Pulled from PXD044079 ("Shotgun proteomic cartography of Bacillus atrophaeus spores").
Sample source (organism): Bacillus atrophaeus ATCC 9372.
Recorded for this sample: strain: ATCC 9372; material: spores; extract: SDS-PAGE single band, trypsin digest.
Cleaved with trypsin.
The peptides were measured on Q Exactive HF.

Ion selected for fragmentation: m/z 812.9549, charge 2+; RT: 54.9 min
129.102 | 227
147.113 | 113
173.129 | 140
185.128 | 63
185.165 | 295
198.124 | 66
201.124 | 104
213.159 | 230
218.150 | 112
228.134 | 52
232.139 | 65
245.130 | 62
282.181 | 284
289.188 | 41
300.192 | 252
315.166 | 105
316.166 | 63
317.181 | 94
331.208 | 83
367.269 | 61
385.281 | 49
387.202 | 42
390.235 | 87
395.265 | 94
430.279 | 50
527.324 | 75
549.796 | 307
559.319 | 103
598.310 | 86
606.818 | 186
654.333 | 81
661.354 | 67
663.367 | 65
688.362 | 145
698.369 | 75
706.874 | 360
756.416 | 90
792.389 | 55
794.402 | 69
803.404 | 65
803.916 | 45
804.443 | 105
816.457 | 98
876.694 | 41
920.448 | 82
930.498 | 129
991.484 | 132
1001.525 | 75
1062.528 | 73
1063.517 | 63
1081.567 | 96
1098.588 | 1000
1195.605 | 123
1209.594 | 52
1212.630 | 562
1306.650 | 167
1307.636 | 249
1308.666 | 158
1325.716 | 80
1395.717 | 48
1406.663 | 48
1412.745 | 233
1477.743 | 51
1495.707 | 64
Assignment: IVSINPANKEEVVGR 0.99
Calculated monoisotopic mass: 1623.8944 Da
Explained intensity: 69%
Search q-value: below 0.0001
Observed mass: 1623.895 Da
Ion assignments:
- 173.129: internal SI-CO
- 185.165: a2
- 201.124: internal SI
- 213.159: b2
- 228.134: internal IN
- 232.139: y2
- 282.181: b3-H2O
- 300.192: b3
- 315.166: internal SIN
- 331.208: y3
- 395.265: b4-H2O
- 430.279: y4
- 527.324: b5
- 549.796: y10++
- 559.319: y5
- 598.310: b11++
- 606.818: y11++
- 663.367: y12++
- 688.362: y6
- 698.369: y13-NH3++
- 706.874: y13++
- 756.416: y14++
- 804.443: p-NH3++
- 816.457: y7
- 930.498: y8
- 1001.525: y9
- 1081.567: y10-NH3
- 1098.588: y10
- 1195.605: y11-NH3
- 1212.630: y11
- 1325.716: y12
- 1395.717: y13-NH3
- 1412.745: y13